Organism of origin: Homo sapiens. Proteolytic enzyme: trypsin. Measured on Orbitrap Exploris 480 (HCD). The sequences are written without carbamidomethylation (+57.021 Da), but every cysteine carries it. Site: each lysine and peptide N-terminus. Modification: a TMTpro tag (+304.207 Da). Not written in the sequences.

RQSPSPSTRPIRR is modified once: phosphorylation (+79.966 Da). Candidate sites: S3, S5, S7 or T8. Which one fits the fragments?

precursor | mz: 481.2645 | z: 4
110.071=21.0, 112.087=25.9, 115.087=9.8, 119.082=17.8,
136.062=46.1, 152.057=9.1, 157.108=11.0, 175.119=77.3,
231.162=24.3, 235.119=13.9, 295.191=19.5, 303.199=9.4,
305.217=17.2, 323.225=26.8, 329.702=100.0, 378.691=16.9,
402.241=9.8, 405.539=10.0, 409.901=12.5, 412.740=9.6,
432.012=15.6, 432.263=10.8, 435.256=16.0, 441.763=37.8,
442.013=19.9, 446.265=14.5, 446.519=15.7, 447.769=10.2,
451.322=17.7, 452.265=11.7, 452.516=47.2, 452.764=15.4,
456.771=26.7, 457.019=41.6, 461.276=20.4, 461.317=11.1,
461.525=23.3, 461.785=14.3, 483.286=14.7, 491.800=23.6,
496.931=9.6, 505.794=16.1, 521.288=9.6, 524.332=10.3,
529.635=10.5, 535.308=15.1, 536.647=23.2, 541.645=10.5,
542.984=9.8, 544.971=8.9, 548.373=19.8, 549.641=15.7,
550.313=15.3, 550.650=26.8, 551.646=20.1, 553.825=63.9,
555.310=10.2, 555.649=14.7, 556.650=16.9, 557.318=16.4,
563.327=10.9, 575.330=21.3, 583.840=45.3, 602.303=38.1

S3 is the site: RQS[+79.9663]PSPSTRPIRR. b3^2 at 378.691 and y10^2 at 583.840 can be matched with the modification on S3, but not with it on S5. When tested against b3^2 at 378.691, y8^2 at 491.800 and y10^2 at 583.840, the placement at S3 holds and the placement at S7 does not. Looking at b3^2 at 378.691, y8^2 at 491.800 and y10^2 at 583.840, the match is with S3, not with T8.

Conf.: fairly confident, 95%
Ions assigned:
112.09,immonium R-NH3
157.11,y1-H2O
175.12,y1
231.16,b1^2
295.19,b2^2
305.22,tag ion
329.70,b3-H3PO4^2
378.69,b3^2
456.77,prec-H3PO4^4
457.02,prec-H3PO4^4 isotope
461.32,b1
483.29,y8-NH3^2
491.80,y8^2
524.33,y4-NH3
575.33,y10-NH3^2
583.84,y10^2